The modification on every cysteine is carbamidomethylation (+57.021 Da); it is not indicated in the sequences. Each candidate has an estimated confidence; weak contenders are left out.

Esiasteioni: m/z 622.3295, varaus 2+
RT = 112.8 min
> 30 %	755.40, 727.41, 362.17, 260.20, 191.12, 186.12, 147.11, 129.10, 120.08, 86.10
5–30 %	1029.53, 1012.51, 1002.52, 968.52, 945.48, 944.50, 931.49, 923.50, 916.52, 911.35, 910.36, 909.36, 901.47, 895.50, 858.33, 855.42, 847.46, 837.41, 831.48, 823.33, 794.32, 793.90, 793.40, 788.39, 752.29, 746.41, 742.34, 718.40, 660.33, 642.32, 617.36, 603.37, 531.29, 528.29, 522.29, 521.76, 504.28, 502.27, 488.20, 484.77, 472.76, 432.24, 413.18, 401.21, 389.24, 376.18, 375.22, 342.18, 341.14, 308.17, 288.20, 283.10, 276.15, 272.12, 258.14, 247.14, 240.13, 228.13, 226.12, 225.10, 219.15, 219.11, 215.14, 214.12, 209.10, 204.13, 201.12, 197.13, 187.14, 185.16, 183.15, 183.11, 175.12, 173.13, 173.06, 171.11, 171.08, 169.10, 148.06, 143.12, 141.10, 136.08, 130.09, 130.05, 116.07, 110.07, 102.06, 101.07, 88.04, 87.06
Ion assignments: 86.10 (imm L/I), 88.04 (imm D), 101.07 (imm Q), 102.06 (imm E), 129.10 (y1-H2O), 130.09 (y1-NH3), 147.11 (y1), 173.13 (a2), 183.11 (b2-H2O), 201.12 (b2), 260.20 (y2), 389.24 (y3), 837.41 (b9-H2O), 855.42 (b9)
Best match: SLSGPQGLDELK
Match probability: 0.75
Precursor neutral mass: 1242.644 Da
Probable co-eluting peptide: EGNPTEITVER, 2+, precursor 622.81. Ions: 175.12 (y1), 617.36 (y5), 746.41 (y6), 847.46 (y7), 944.50 (y8)

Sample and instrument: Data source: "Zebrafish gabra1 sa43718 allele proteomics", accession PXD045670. The sample comes from Danio rerio. Sample conditions: material: whole brain homogenate. Cleaved with trypsin. The spectra were recorded on Q Exactive.